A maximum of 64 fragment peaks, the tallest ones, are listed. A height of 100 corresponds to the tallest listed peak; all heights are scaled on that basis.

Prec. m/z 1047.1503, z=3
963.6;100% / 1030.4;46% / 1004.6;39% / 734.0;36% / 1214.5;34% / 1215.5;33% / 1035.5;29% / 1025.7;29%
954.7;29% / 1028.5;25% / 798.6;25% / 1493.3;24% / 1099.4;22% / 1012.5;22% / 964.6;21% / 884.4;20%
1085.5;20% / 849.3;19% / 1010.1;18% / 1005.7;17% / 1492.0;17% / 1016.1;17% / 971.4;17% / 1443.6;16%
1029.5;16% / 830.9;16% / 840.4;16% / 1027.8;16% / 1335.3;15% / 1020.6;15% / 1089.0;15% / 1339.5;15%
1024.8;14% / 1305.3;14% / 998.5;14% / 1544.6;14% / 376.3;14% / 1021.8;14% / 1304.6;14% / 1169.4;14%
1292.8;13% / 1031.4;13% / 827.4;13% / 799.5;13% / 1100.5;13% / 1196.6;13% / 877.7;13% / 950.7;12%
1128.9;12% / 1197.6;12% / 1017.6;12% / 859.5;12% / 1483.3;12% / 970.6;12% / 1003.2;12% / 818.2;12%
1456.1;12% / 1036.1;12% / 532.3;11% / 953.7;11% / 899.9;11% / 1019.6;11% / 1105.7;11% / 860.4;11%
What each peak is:
376.3	y1 +K(tmt)
827.4	y5
884.4	y6 +G
971.4	y7 +S
1028.5	y8 +G
1214.5	y10 +EG
1443.6	y13 +GGD
1544.6	y14 +T
970.6	b6
1099.4	b7 +E
734.0	b10++ +DHD
877.7	b13++ +ETG
1027.8	b16++ +GDE
1128.9	b19++ +GGS
963.6	y17++ or b15++
1085.5	y9 or y19++
1029.5	y8 13C
1100.5	b7 13C
1215.5	y10 13C
Leading candidate: (tmt)-LEFFGFEDHDETGGDEGGSGSSNYK(tmt)
Match confidence: 99%
Alternatives: none in contention
Modifications: a TMT 6/10/11-plex tag on the N-terminus and a TMT 6/10/11-plex tag on K25
Chemical formula: C131[13C]8H197N31[15N]2O50
Monoisotopic mass: 3138.4096 Da
Mass error: +6.2 ppm
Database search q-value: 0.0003
Species: Mus musculus
Order not fixed by the main ion series: L1-F6, D8-D10, G14-D15, S21-Y24

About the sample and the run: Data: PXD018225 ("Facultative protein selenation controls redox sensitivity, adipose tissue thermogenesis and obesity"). Species of origin: Mus musculus. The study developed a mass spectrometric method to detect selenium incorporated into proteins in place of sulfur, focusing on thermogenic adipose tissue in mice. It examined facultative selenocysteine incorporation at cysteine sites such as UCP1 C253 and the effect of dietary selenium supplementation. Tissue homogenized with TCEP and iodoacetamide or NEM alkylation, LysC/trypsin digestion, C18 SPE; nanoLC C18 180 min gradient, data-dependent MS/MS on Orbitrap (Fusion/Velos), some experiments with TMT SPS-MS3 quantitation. Protease used: trypsin. Which instrument and fragmentation? LTQ Orbitrap Velos and CID. Fragments were measured at unit resolution, so match them within 0.5 m/z.